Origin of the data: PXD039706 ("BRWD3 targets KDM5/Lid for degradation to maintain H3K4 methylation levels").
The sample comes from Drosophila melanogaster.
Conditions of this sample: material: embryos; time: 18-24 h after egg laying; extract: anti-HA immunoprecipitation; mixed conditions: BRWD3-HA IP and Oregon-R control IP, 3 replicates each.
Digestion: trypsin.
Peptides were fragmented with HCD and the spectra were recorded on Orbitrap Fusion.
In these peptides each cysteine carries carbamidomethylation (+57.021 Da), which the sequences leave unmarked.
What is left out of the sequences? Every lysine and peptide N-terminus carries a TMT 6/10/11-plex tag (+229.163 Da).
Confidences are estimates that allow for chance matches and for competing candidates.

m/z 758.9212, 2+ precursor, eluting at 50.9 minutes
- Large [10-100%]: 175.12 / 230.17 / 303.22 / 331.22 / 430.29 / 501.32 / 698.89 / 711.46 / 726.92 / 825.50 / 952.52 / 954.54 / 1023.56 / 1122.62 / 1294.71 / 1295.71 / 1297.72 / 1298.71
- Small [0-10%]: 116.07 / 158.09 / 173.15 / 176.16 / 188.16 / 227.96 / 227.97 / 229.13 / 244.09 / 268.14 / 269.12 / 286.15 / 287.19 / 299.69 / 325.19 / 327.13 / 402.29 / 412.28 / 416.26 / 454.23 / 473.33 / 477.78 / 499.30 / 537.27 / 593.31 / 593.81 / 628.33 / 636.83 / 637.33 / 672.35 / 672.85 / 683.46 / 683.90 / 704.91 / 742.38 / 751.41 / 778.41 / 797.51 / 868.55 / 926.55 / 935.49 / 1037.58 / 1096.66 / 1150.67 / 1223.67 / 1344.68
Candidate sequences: {"TVAPLNEM(ox)IQR": 0.99}
Modified residues: oxidation on M8 | Elemental formula: C62[13C]4H114N17[15N]O20S | Calculated mass: 1515.8282 Da | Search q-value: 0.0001
Identified fragments: y1-NH3 (158.09), y1 (175.12), whole tag (230.17), y2-NH3 (286.15), a1 (303.22), int PLN (325.19), b1 (331.22), a2 (402.29), b2-H2O (412.28), y3 (416.26), b2 (430.29), int PLNE (454.23), a3 (473.33), y4-CH4SO (499.30), b3 (501.32), y10^2+ (593.81), a5 (683.46), b5 (711.46), p-CH4SO^2+ (726.92), y6-CH4SO (742.38), a6 (797.51), b6 (825.50), a7 (926.55), y8-CH4SO (952.52), b7 (954.54), y9-CH4SO (1023.56), b8-CH4SO (1037.58), y10-CH4SO (1122.62), b9-CH4SO (1150.67)